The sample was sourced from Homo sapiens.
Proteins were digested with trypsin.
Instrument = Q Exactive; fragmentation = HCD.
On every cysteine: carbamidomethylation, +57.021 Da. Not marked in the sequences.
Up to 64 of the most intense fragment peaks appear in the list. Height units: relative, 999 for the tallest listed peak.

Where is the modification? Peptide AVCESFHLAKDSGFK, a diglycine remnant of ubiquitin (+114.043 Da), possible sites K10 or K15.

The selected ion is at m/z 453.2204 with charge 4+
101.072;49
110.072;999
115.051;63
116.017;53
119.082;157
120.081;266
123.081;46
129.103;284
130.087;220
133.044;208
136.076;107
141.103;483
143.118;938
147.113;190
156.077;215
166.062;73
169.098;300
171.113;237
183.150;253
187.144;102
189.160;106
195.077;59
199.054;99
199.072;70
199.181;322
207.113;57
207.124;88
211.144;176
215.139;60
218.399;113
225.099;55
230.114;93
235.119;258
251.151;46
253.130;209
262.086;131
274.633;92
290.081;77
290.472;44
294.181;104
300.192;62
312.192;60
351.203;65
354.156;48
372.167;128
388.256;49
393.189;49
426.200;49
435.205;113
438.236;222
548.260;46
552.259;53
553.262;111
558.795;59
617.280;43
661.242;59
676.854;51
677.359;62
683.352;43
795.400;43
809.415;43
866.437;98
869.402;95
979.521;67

The modified residue is K10: AVCESFHLAK(+114.04)DSGFK. Fits K10, not K15: y1+ at 147.113, y4+ at 438.236 and y5+ at 553.262.

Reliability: 0.99
Peak annotations:
110.072: imm. H
143.118: a2+
129.103: y1-H2O+
120.081: imm. F
171.113: b2+
438.236: y4+
130.087: y1-NH3+
133.044: imm. C(cam)
147.113: y1+
372.167: int. SFH
553.262: y5+
294.181: y2+
866.437: y7+
979.521: y8+
351.203: y3+
558.795: y9++
354.156: int. SFH-H2O
795.400: y6+